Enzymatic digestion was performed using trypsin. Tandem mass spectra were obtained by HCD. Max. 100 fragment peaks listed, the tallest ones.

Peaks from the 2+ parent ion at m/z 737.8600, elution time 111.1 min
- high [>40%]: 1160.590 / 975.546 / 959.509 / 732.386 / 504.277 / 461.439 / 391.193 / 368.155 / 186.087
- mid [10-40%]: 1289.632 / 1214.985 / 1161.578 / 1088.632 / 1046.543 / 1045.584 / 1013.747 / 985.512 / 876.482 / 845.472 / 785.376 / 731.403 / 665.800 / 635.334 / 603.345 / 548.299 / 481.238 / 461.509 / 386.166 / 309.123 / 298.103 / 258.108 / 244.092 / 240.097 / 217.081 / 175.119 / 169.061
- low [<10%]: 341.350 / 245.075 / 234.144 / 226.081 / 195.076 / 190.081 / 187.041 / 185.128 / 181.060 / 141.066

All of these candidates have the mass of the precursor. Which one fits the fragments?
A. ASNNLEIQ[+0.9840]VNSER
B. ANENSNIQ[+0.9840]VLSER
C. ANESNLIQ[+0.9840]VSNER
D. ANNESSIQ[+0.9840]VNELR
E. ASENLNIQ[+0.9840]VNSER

Which one? B, ANENSNIQ[+0.9840]VLSER. Ion matches (b and y): 2 for A, 11 for B, 5 for C, 5 for D and 2 for E.

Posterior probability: 0.98
Fragment matches: 732.39 (y6), 504.28 (y4), 1160.59 (y10), 391.19 (y3), 186.09 (b2), 959.51 (y8), 603.35 (y5), 1046.54 (y9), 1289.63 (y11), 845.47 (y7), 298.10 (b3-17), 244.09 (internal NE), 175.12 (y1), 169.06 (b2-17), 217.08 (internal SE), 226.08 (internal NE-18)